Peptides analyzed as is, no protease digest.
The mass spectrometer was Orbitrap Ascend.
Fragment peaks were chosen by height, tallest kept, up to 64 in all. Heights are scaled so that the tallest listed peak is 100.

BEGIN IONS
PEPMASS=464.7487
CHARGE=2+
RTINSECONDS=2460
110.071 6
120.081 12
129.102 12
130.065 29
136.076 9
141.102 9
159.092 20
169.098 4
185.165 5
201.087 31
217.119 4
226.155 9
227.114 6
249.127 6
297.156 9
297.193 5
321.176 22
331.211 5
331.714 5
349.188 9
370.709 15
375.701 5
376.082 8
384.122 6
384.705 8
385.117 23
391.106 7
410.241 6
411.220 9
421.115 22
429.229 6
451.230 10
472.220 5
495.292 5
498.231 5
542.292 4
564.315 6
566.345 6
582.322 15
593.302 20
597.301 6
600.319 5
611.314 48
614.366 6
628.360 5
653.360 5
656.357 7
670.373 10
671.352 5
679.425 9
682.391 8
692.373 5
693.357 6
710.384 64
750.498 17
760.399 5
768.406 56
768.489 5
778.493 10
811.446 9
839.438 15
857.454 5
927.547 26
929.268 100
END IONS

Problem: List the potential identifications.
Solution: APKPTSWAA 0.99

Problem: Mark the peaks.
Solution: 760.399 is y7 | 857.454 is y8 | 429.229 is y8^2+ | 169.098 is b2 | 297.193 is b3 | 495.292 is b5 | 582.322 is b6 | 768.406 is b7 | 384.705 is b7^2+ | 839.438 is b8 | 564.315 is b6-18 | 375.701 is b7-18^2+ | 411.220 is b8-18^2+ | 141.102 is a2 | 811.446 is a8 | 472.220 is int(PTSW) | 159.092 is imm(W)

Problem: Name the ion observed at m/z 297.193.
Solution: The peak at m/z 297.193 comes from b3, that is, the first 3 residues (APK), charge 1+.

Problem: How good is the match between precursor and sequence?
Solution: The deviation from the calculated m/z of 464.7480 is +1.5 ppm.

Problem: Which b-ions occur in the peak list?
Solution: b2, b3, b5, b6, b7 and b8.